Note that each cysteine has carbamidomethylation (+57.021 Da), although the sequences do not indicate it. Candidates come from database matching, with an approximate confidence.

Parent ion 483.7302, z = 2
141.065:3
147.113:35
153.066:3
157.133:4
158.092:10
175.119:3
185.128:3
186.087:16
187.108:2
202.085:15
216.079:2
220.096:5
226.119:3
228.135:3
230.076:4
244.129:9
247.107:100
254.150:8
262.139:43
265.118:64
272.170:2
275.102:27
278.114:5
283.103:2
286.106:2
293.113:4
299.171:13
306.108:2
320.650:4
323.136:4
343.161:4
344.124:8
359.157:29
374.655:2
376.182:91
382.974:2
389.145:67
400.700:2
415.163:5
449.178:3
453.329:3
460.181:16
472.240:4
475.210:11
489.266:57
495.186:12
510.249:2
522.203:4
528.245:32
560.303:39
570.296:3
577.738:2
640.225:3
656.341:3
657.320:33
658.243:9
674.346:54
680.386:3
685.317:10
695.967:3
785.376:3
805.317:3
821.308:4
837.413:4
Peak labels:
376.18 → y3
389.15 → b3-H2O
265.12 → a2
489.27 → y4
674.35 → y6
262.14 → y2
560.30 → y5
147.11 → y1
657.32 → y6-NH3
359.16 → y3-NH3
275.10 → b2-H2O
186.09 → int NA
460.18 → b4-H2O
299.17 → int NAI
158.09 → int NA-CO
244.13 → y2-H2O
278.11 → int YN
472.24 → y4-NH3
157.13 → int AI-CO
837.41 → y7
343.16 → int IND
293.11 → b2
230.08 → int ND
656.34 → y6-H2O
185.13 → int AI
228.14 → int IN
Plausible peptides:
1) EYNAINDK [0.99]
PTMs: none | Elemental formula: C41H63N11O16 | Explained intensity: 69% | From protein: Energy-dependent translational throttle protein EttA (ettA, A0A1Z3NA05) | Organism: Bdellovibrio bacteriovorus | Measured neutral mass: 965.446 Da | Residues whose order the peaks leave open: none

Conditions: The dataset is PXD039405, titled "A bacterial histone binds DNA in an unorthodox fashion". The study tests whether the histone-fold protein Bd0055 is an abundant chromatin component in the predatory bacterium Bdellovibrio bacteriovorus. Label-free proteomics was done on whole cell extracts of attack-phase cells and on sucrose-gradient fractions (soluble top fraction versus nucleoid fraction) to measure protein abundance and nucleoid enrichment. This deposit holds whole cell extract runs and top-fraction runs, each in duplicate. The sample: organism: Bdellovibrio bacteriovorus; material: cells; extract: whole cell extract; method: Q Exactive, HCD, 120 min gradient. Protein digestion was performed with trypsin. MS2 fragmentation method: HCD.